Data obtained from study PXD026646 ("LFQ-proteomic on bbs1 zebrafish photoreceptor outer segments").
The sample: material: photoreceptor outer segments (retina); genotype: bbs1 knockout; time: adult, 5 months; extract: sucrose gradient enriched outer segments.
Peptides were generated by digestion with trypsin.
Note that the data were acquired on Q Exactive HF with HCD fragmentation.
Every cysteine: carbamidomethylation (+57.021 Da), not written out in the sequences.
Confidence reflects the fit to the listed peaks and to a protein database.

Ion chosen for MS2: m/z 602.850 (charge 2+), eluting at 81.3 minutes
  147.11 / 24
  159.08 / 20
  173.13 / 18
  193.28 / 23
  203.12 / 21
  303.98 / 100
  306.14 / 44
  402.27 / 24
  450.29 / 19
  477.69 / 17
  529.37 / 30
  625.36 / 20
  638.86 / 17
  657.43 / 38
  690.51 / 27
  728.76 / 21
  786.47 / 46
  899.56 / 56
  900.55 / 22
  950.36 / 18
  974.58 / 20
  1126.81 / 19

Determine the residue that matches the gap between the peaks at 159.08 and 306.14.
For a gap of 147.06, the match is phenylalanine (F), with residue mass 147.07.

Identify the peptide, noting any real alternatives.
{"TGFLEQGLLVK": 0.99}

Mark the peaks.
| m/z | ion |
|---|---|
| 899.56 | y8 |
| 786.47 | y7 |
| 306.14 | b3 |
| 657.43 | y6 |
| 529.37 | y5 |
| 147.11 | y1 |
| 159.08 | b2 |

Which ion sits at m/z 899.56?
m/z: 899.56 | Ion: y8 | Description: the last 8 residues (LEQGLLVK), charge 1+